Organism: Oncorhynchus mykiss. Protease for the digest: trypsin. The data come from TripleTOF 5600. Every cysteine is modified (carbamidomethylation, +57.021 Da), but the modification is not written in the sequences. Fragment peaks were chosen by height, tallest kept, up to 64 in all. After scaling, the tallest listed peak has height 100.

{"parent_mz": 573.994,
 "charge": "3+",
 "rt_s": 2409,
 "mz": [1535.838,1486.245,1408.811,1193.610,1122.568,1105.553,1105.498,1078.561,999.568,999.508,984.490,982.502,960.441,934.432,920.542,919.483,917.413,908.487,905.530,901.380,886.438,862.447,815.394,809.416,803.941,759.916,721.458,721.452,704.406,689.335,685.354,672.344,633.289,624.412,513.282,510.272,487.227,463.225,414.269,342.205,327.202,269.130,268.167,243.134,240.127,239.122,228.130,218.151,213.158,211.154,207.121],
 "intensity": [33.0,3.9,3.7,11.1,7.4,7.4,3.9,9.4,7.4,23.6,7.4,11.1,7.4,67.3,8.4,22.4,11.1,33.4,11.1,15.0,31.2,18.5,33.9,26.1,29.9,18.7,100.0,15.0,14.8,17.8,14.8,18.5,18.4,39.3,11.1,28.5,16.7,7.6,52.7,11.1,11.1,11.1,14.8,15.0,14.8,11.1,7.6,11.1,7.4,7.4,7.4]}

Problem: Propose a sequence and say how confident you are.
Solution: IAQSLKENDPPIPVAK
Posterior probability: 0.99
Could also be: nothing close

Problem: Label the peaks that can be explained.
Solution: [(218.151, "y2"), (414.269, "y4"), (624.412, "y6"), (721.458, "y7"), (1535.838, "y14"), (803.941, "y15^2"), (999.508, "b9"), (1193.610, "b11"), (759.916, "y14-17^2"), (1078.561, "b10-18"), (268.167, "int(PVA)")]

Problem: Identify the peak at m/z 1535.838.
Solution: m/z 1535.838: y14, the last 14 residues (QSLKENDPPIPVAK), charge 1+.

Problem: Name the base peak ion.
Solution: Ion: y7. m/z: 721.458. Corresponds to the last 7 residues (PPIPVAK), charge 1+.